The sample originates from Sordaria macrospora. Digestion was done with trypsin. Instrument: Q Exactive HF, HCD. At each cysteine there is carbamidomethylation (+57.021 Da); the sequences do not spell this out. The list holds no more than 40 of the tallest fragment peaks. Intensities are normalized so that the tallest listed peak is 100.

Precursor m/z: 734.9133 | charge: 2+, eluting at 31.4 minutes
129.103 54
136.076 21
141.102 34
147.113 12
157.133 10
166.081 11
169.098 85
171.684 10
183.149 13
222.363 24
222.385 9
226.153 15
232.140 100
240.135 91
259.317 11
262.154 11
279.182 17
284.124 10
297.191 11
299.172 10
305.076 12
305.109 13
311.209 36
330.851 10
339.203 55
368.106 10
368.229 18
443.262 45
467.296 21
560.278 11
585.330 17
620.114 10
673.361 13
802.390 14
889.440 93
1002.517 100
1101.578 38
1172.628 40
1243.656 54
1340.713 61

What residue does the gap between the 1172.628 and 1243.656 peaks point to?
The gap comes to 71.028. The residue that fits is alanine (A), residue mass 71.037.

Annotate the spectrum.
* 141.10 = PA-CO internal
* 169.10 = PA internal
* 226.15 = b(2)
* 232.14 = y(2)
* 240.14 = PAA internal
* 279.18 = b(3)-H2O
* 297.19 = b(3)
* 339.20 = PAAV internal
* 368.23 = b(4)
* 467.30 = b(5)
* 560.28 = y(5)
* 673.36 = y(6)
* 802.39 = y(7)
* 889.44 = y(8)
* 1002.52 = y(9)
* 1101.58 = y(10)
* 1172.63 = y(11)
* 1243.66 = y(12)
* 1340.71 = y(13)

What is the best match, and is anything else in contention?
{"KPAAVISELVNDGR": "secure, 99%"}

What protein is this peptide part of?
3,4-dihydroxy-2-butanone 4-phosphate synthase (SMACR_07909, A0A8S8ZRS2), residues 169 to 182.

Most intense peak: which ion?
The signal at m/z 232.140 corresponds to y(2), namely the last 2 residues (GR), charge 1+.

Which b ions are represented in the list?
b2, b3, b4 and b5.

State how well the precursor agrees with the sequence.
Theoretical m/z 734.9095; mass error +5.1 ppm.